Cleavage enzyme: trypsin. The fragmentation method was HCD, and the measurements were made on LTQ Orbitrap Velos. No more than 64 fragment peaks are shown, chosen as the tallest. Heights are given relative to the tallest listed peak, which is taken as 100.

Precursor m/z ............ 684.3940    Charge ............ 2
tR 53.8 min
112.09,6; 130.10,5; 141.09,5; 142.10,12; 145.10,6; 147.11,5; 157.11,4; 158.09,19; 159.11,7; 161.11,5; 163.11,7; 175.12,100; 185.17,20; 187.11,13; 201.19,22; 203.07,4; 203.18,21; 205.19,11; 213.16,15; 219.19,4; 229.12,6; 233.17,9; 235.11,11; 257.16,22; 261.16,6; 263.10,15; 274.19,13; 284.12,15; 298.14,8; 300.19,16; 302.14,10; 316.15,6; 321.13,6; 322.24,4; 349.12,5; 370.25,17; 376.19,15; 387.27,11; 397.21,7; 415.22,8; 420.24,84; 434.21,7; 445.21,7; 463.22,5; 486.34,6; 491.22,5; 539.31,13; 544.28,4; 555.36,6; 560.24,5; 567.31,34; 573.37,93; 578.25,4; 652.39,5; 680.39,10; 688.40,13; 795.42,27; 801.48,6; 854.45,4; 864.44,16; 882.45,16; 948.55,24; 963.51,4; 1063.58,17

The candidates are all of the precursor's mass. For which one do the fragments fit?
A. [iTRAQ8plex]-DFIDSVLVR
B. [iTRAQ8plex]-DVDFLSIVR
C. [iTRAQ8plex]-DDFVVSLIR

The answer is A.

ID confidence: high
Marked peaks:
112.09,imm(R-NH3)
157.11,y1-H2O
158.09,y1-NH3
159.11,internal SV-CO
175.12,y1
185.17,internal VL-CO
187.11,internal SV
203.07,internal DS
213.16,internal VL
229.12,internal ID
233.17,internal FI-CO
257.16,y2-NH3
261.16,internal FI
274.19,y2
284.12,internal DSV-H2O
298.14,internal IDS-H2O
300.19,internal SVL
302.14,internal DSV
316.15,internal IDS
370.25,y3-NH3
376.19,internal FID
387.27,y3
415.22,internal IDSV
420.24,b1
463.22,internal FIDS
486.34,y4
539.31,a2
555.36,y5-H2O
567.31,b2
573.37,y5
652.39,a3
680.39,b3
688.40,y6
795.42,b4
801.48,y7
854.45,a5
864.44,b5-H2O
882.45,b5
948.55,y8
963.51,b6-H2O